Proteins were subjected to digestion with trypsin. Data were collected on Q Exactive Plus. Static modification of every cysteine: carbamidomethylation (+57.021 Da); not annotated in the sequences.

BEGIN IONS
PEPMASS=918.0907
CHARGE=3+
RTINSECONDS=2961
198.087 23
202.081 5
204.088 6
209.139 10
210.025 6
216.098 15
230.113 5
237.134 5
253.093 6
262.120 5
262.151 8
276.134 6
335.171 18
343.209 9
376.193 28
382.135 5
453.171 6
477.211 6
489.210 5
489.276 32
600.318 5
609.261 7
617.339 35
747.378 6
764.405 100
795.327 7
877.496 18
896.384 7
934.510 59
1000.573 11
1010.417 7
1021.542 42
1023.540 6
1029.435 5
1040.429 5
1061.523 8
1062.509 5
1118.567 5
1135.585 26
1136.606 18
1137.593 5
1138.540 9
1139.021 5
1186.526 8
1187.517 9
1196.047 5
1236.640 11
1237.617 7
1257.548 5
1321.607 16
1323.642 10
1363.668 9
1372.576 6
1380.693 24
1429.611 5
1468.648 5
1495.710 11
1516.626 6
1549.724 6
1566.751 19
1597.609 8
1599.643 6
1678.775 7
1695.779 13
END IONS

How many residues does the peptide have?
Residue count: 27.

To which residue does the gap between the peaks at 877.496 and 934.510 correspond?
Here the gap is 57.014, a match for glycine (G) with its residue mass of 57.021.

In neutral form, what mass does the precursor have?
Take the m/z, subtract 1.00728, multiply what remains by 3, and you get 2751.250 Da.

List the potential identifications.
ASGFNTGAVDHEADGSTNSGIFQINSR
How sure: 0.99

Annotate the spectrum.
198.087 -> b(3)-H2O, 202.081 -> internal NS, 216.098 -> b(3), 230.113 -> internal TGA, 253.093 -> internal DH, 262.120 -> internal FN, 262.151 -> y(2), 276.134 -> internal FQ, 376.193 -> y(3), 382.135 -> internal DHE, 453.171 -> internal DHEA, 477.211 -> b(5), 489.276 -> y(4), 600.318 -> y(5)-NH3, 617.339 -> y(5), 747.378 -> y(6)-NH3, 764.405 -> y(6), 877.496 -> y(7), 934.510 -> y(8), 1021.542 -> y(9), 1040.429 -> b(11)-NH3, 1118.567 -> y(10)-NH3, 1135.585 -> y(10), 1138.540 -> y(22)^2+, 1186.526 -> b(12), 1236.640 -> y(11), 1257.548 -> b(13), 1363.668 -> y(13)-NH3, 1372.576 -> b(14), 1380.693 -> y(13), 1429.611 -> b(15), 1495.710 -> y(14), 1516.626 -> b(16), 1549.724 -> y(15)-NH3, 1566.751 -> y(15), 1599.643 -> b(17)-H2O, 1678.775 -> y(16)-NH3, 1695.779 -> y(16)

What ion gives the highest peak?
That's y(6) at m/z 764.405, in other words the last 6 residues (FQINSR), charge 1+.

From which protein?
Sperm acrosome associated 3 (SPACA3, A0AC11C1N0), residues 70 to 96; it is shared, with other genes numbering 2.